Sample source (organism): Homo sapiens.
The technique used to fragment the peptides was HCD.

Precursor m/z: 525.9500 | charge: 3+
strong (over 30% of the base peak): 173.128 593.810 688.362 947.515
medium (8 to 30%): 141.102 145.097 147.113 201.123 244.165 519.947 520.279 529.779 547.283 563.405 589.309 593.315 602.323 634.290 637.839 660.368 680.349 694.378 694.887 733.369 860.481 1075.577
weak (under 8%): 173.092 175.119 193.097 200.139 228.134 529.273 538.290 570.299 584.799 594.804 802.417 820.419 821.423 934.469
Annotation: 173.13 [a2], 688.36 [y12^2], 593.81 [y10-NH3^2], 947.52 [y8], 201.12 [b2], 1075.58 [y9], 602.32 [y10^2], 637.84 [y11^2], 860.48 [y7], 593.32 [y10-H2O^2], 520.28 [precursor-NH3^3], 660.37 [y5], 147.11 [y1], 547.28 [y4], 519.95 [precursor-H2O^3], 145.10 [internal-TA-CO], 529.78 [y9-NH3^2], 529.27 [y4-H2O], 173.09 [internal-TA], 538.29 [y9^2]
Best match: SLTAQQSSLIREDK
Confidence: high
Other candidates: none
Modifications: none
Molecular formula: C65H114N20O25
Error: +1.1 ppm
Explained intensity: 72%
Bond coverage: 9 of 13
Neutral mass: 1574.828 Da
Order taken from the database: S1-L2, S8-L9, R11-D13